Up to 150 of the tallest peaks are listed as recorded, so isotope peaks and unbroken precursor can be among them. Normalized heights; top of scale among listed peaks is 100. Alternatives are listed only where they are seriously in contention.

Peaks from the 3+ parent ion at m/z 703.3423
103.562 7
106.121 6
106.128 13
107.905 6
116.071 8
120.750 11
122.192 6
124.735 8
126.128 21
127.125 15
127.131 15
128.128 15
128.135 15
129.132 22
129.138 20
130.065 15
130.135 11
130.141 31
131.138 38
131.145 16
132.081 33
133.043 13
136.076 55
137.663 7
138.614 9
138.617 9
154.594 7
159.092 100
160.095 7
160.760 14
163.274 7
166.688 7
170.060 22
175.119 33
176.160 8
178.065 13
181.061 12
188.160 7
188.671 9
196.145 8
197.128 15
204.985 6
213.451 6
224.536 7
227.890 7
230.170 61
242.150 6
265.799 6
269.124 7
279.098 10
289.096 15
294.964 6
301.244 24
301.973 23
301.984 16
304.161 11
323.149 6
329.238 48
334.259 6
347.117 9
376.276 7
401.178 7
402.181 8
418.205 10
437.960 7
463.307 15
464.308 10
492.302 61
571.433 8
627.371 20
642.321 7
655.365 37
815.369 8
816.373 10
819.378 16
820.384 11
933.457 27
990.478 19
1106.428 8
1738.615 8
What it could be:
  (+229.16)-VYYYDGIWC(+57.02)QLNER [confident]
Elemental formula: C94[13C]4H139N22[15N]O27S; Monoisotopic mass: 2107.0036 Da; Explained intensity: 65%; Stretches of unproven order: Y4-D5, I7-W8, C9-L11
Peak labels: reporter ion (126.128), reporter ion (127.125), reporter ion (127.131), reporter ion (128.128), reporter ion (128.135), reporter ion (129.132), reporter ion (129.138), reporter ion (130.135), reporter ion (130.141), reporter ion (131.138), reporter ion (131.145), imm C(cam) (133.043), imm Y (136.076), imm W (159.092), imm W 13C (160.095), y1 (175.119), tag ion (230.170), internal QL (242.150), internal YD (279.098), internal C(+57.02)Q (289.096), a1 (301.244), y2 (304.161), b1 (329.238), internal WC(+57.02) (347.117), y3-NH3 (401.178), internal C(+57.02)QL (402.181), y3 (418.205), b2 (492.302), a3 (627.371), y5-NH3 (642.321), b3 (655.365), y6 (819.378), y6 13C (820.384), b5 (933.457), b6 (990.478)

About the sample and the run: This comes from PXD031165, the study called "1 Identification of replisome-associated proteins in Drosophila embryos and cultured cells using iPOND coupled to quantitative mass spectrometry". Sample species: Drosophila melanogaster. Sample details: material: whole embryos; time: 3-5 h after egg laying (post-MZT); extract: iPOND streptavidin pull-down of EdU-labelled nascent chromatin; multiplexed conditions: EdU pulse and thymidine chase replicates. Digestion: trypsin. MS2 fragmentation method: HCD.